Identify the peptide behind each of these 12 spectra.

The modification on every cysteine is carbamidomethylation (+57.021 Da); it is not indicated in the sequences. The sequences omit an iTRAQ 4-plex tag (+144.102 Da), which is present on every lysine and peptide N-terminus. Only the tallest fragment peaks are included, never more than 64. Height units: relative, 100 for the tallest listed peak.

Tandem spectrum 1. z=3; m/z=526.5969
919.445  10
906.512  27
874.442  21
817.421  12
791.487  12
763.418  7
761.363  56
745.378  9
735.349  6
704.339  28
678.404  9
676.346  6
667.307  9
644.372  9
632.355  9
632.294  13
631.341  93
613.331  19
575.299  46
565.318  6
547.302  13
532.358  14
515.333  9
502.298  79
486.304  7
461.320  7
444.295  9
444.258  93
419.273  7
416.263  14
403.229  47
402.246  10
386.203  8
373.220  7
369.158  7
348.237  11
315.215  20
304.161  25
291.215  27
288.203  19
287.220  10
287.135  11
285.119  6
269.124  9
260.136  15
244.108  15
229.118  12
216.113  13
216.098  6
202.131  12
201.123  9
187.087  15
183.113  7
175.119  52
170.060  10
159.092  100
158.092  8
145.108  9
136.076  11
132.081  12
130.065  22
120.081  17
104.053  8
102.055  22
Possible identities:
1. GLEMEGWEVVER	99%
Fragment annotation:
159.092: imm(W)
631.341: y5+
444.258: b3+
502.298: y4+
761.363: b6+
175.119: y1+
403.229: y3+
575.299: b4+
704.339: b5+
304.161: y2+
102.055: imm(E)
874.442: y7+
315.215: b2+
613.331: y5-H2O+
244.108: internal GW
416.263: a3+
632.294: y10++
547.302: a4+
216.113: internal GW-CO
817.421: y6+
202.131: b1+
229.118: internal EV
287.135: y2-NH3+
287.220: a2+
201.123: internal EV-CO
145.108: whole tag
158.092: y1-NH3+
104.053: imm(M)
386.203: y3-NH3+
676.346: a5+

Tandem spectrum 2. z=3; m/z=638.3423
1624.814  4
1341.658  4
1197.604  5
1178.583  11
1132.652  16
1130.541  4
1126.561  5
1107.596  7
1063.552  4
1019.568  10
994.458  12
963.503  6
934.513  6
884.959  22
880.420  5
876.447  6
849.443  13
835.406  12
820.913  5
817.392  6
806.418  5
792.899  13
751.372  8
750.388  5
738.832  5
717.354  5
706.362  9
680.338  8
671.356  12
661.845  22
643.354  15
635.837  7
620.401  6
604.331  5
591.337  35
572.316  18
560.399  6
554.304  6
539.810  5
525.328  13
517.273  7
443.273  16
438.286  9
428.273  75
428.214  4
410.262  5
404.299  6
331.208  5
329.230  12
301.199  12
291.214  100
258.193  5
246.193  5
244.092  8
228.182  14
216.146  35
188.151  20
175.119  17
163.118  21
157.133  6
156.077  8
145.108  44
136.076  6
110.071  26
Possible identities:
1. AINEAYKEDYHK	99%
Fragment annotation:
291.214: y1+
428.273: y2+
145.108: whole tag
591.337: y3+
216.146: b1+
110.071: imm(H)
661.845: b9++
188.151: a1+
572.316: b4+
443.273: b3+
643.354: b5+
792.899: y10++
849.443: y11++
329.230: b2+
835.406: y5+
671.356: y8++
706.362: y4+
680.338: internal YKED
244.092: internal NE
635.837: y7++
517.273: internal KED
1107.596: y6+
136.076: imm(Y)
817.392: y5-H2O+
554.304: y6++
806.418: b6+
539.810: b7++
604.331: b8++
410.262: y2-H2O+
428.214: internal INEA

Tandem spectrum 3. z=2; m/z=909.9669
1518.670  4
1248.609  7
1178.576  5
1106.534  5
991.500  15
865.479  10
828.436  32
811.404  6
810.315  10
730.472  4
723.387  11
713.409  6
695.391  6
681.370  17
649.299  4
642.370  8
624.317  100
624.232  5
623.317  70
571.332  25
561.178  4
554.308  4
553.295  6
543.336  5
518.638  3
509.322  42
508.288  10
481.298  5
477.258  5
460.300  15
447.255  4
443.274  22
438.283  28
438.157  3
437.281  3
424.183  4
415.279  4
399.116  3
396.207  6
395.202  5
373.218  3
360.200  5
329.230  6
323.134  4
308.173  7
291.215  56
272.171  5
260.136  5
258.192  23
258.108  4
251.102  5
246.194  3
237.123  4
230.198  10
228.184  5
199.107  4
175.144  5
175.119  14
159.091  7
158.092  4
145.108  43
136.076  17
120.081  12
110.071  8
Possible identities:
1. LANQAADYFGDAFK	99%
Fragment annotation:
291.215: y1+
145.108: whole tag
509.322: y3+
828.436: b7+
438.283: y2+
571.332: b4+
258.192: b1+
443.274: b3+
681.370: y5+
136.076: imm(Y)
991.500: b8+
120.081: imm(F)
230.198: a1+
642.370: b5+
1248.609: y10+
329.230: b2+
811.404: b7-NH3+
713.409: b6+
695.391: b6-H2O+
543.336: a4+
1106.534: y8+
1178.576: b10-NH3+
554.308: b4-NH3+
415.279: a3+
258.108: internal AAD

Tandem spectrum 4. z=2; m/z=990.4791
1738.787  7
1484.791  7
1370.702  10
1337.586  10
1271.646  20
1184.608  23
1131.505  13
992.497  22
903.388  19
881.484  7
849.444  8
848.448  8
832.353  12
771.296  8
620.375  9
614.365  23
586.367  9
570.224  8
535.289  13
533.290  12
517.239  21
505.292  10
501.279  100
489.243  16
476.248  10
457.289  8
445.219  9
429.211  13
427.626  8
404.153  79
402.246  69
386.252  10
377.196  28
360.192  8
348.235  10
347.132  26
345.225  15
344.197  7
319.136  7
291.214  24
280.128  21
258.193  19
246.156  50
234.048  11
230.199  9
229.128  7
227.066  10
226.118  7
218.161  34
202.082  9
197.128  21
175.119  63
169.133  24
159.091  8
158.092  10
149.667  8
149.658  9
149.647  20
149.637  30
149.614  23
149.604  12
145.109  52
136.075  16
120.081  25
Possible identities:
1. TVGMLSNMISFYDMAR	90%
Fragment annotation:
402.246: b3+
175.119: y1+
145.109: whole tag
246.156: b1+
218.161: a1+
377.196: y3+
120.081: imm(F)
136.075: imm(Y)
345.225: b2+
533.290: b4+
505.292: a4+
158.092: y1-NH3+
229.128: y2-NH3+

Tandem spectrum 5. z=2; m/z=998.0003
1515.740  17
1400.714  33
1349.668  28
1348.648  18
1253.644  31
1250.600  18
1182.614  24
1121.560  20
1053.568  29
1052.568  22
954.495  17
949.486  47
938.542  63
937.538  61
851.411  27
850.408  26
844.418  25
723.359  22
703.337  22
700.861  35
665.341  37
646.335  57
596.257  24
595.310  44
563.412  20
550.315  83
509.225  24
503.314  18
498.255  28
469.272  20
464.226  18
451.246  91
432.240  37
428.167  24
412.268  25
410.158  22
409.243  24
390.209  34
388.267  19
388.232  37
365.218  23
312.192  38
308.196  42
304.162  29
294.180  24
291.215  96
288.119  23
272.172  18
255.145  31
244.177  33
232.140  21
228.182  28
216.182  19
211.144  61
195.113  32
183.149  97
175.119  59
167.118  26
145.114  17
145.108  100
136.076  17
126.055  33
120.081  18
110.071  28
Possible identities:
1. VMGVDVEALNYQVEER	90%
Fragment annotation:
145.108: whole tag
175.119: y1+
646.335: b5+
432.240: b3+
244.177: b1+
304.162: y2+
1349.668: y11+
1121.560: y9+
216.182: a1+
1250.600: y10+
136.076: imm(Y)

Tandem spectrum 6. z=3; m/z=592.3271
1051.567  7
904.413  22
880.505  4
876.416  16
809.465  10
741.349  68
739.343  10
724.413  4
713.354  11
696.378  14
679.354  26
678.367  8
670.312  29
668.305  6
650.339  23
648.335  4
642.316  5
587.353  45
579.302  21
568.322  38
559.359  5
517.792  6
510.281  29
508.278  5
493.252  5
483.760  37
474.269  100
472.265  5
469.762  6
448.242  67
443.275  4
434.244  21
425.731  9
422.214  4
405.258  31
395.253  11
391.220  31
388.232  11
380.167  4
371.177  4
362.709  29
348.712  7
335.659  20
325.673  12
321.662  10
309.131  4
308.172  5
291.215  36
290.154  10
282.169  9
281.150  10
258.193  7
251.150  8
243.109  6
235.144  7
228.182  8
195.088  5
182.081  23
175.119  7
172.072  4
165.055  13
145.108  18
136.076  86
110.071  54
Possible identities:
1. LTDIHGNALQYNK	99%
Fragment annotation:
474.269: b3+
136.076: imm(Y)
448.242: b7++
110.071: imm(H)
587.353: b4+
568.322: y3+
483.760: b8++
291.215: y1+
391.220: b6++
405.258: y2+
362.709: b5++
679.354: y4-NH3+
145.108: whole tag
696.378: y4+
388.232: y2-NH3+
809.465: y5+
678.367: y4-H2O+
251.150: internal IH
1051.567: y8+
258.193: b1+
243.109: internal GNA
195.088: internal HG
308.172: internal IHG
559.359: a4+
172.072: internal GN
724.413: b5+
380.167: internal HGNA
880.505: y6+
422.214: internal IHGN
309.131: internal HGN

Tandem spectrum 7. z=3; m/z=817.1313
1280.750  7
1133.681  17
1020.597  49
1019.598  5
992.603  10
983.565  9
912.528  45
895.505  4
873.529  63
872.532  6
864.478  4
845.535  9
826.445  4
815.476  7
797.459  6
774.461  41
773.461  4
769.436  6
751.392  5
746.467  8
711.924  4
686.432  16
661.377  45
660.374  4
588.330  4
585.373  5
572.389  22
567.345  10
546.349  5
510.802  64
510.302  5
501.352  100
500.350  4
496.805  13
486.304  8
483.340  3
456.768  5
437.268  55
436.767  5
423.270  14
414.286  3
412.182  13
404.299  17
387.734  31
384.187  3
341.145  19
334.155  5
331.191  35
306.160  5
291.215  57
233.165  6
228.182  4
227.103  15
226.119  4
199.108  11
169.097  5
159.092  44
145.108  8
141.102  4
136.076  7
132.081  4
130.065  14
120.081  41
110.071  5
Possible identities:
1. KEDLVFIFWAPENAPLK	99%
Fragment annotation:
501.352: y3+
510.802: b6++
873.529: b5+
291.215: y1+
437.268: b5++
1020.597: b6+
661.377: b3+
912.528: y7+
159.092: imm(W)
120.081: imm(F)
774.461: b4+
331.191: b3++
387.734: b4++
572.389: y4+
341.145: internal PEN
1133.681: b7+
404.299: y2+
686.432: y5+
227.103: internal PE
412.182: internal APEN
199.108: internal PE-CO
992.603: a6+
567.345: b7++
983.565: y8+
845.535: a5+
145.108: whole tag
746.467: a4+
815.476: y6+
1280.750: b8+
797.459: y6-H2O+
769.436: b10++
169.097: internal AP
334.155: internal FW
306.160: internal FW-CO
546.349: b2+
456.768: y7++
141.102: internal AP-CO
895.505: y7-NH3+
483.340: y3-H2O+

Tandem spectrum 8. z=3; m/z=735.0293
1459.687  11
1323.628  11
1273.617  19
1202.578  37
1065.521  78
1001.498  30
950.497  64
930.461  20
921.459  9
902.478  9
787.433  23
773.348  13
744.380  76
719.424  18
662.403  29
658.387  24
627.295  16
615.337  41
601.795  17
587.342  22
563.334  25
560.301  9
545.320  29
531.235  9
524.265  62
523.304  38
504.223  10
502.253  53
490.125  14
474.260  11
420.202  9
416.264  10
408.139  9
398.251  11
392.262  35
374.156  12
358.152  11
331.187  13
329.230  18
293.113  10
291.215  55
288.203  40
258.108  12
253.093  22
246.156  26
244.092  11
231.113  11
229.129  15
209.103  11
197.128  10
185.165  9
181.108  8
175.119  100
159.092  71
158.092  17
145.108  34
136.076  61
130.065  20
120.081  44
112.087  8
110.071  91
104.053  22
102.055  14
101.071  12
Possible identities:
1. WGNIEWAHDYELQELR	99%
Fragment annotation:
175.119: y1+
110.071: imm(H)
1065.521: y8+
744.380: b5+
159.092: imm(W)
950.497: y7+
136.076: imm(Y)
502.253: b3+
615.337: b4+
288.203: y2+
1202.578: y9+
145.108: whole tag
1001.498: b7+
658.387: y5+
787.433: y6+
253.093: internal HD
587.342: a4+
930.461: b6+
1273.617: y10+
601.795: y9++
158.092: y1-NH3+
627.295: b9++
102.055: imm(E)
773.348: b11++
331.187: b1+
258.108: internal QE
101.071: imm(Q)
1459.687: y11+
209.103: internal AH
474.260: a3+
293.113: internal YE
408.139: internal DYE
112.087: imm(R-NH3)
181.108: internal AH-CO

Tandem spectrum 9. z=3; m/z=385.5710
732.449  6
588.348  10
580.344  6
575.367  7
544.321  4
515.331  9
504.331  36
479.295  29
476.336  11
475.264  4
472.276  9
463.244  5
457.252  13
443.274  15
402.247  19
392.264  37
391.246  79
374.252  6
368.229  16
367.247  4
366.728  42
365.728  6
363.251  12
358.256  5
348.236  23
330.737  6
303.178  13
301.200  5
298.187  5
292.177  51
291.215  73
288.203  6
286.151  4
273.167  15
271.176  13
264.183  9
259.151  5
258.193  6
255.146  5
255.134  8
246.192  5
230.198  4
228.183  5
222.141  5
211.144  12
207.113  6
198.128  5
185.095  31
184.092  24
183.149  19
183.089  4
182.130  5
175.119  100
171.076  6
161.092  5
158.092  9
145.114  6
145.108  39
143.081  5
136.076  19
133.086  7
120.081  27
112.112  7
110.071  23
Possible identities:
1. FVIATSTK	99%
Fragment annotation:
391.246: b2+
291.215: y1+
292.177: b1+
145.108: whole tag
392.264: y2+
504.331: b3+
479.295: y3+
120.081: imm(F)
363.251: a2+
476.336: a3+
264.183: a1+
575.367: b4+
374.252: y2-H2O+
580.344: y4+

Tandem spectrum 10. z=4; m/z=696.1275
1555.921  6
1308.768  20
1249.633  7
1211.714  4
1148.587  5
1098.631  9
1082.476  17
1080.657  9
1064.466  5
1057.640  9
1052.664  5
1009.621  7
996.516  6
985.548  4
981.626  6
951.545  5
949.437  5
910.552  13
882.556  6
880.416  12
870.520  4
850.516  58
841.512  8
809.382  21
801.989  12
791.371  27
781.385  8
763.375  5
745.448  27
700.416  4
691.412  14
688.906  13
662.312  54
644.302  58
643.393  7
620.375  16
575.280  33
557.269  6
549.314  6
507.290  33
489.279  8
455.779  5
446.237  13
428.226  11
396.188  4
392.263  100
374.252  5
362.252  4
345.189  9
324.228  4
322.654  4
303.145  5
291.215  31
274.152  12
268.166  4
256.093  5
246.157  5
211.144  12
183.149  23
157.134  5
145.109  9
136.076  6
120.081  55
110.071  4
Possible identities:
1. EATESFASDPILYRPVAVALDTK	99%
Fragment annotation:
392.263: y2+
850.516: y14++
644.302: b5-H2O+
120.081: imm(F)
662.312: b5+
575.280: b4+
507.290: y3+
291.215: y1+
791.371: b6-H2O+
745.448: y12++
183.149: internal PI-CO
809.382: b6+
1082.476: b9+
620.375: y4+
691.412: y5+
446.237: b3+
688.906: y11++
880.416: b7+
211.144: internal PI
801.989: y13++
274.152: b1+
428.226: b3-H2O+
1057.640: y9+
345.189: b2+
145.109: whole tag
841.512: y14-H2O++
781.385: a6+
489.279: y3-H2O+
643.393: internal PILYR
557.269: b4-H2O+
996.516: b17++
136.076: imm(Y)
951.545: y16++
374.252: y2-H2O+
246.157: a1+
1064.466: b9-H2O+
949.437: b8-H2O+
324.228: internal PIL
268.166: internal PVA

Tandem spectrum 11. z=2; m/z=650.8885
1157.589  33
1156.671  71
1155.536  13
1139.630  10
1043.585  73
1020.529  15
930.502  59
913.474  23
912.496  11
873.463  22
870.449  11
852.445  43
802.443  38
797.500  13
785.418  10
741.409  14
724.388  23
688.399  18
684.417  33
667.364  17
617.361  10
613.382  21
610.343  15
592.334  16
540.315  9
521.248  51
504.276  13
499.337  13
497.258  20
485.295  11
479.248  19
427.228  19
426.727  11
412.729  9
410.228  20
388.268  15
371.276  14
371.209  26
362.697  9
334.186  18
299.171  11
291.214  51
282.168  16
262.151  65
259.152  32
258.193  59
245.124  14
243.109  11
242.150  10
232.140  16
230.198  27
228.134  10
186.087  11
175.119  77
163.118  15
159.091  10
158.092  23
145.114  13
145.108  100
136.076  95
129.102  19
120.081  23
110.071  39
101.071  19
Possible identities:
1. LIQNAIIESR	99%
Fragment annotation:
145.108: whole tag
175.119: y1+
1043.585: y9+
262.151: y2+
258.193: b1+
930.502: y8+
802.443: y7+
684.417: b5+
230.198: a1+
158.092: y1-NH3+
913.474: y8-NH3+
613.382: b4+
427.228: internal IQNA
101.071: imm(Q)
688.399: y6+
245.124: y2-NH3+
371.276: b2+
504.276: y4+
499.337: b3+
797.500: b6+
299.171: internal NAI
912.496: y8-H2O+
785.418: y7-NH3+
617.361: y5+

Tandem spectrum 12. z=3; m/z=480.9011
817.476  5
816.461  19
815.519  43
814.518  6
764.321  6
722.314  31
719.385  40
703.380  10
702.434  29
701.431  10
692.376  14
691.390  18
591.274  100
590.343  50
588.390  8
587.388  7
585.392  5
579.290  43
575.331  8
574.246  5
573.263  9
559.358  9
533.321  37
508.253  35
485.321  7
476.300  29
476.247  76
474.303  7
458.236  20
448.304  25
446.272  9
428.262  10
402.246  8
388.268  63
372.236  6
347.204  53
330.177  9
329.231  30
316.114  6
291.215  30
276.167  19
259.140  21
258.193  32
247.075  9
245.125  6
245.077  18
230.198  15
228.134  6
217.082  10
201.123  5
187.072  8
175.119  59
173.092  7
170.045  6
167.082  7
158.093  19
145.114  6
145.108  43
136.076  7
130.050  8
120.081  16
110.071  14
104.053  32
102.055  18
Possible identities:
1. IAFGGEMDEATR	99%
Fragment annotation:
591.274: y5+
476.247: y4+
175.119: y1+
347.204: y3+
590.343: b5+
145.108: whole tag
719.385: b6+
533.321: b4+
104.053: imm(M)
258.193: b1+
722.314: y6+
329.231: b2+
476.300: b3+
448.304: a3+
259.140: y2-NH3+
458.236: y4-H2O+
158.093: y1-NH3+
276.167: y2+
102.055: imm(E)
245.077: internal DE
691.390: a6+
120.081: imm(F)
230.198: a1+
217.082: internal DE-CO
247.075: internal MD
573.263: y5-H2O+
330.177: y3-NH3+
187.072: internal GE
173.092: internal AT
316.114: internal DEA
574.246: y5-NH3+

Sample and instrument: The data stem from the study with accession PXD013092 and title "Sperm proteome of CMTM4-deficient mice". The material is from Mus musculus. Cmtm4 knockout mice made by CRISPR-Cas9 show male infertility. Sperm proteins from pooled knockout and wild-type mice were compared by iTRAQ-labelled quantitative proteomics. The sample: material: sperm; itraq mix: Cmtm4 knockout and wild type. The proteins had been digested by trypsin. What were the spectra measured on? Q Exactive.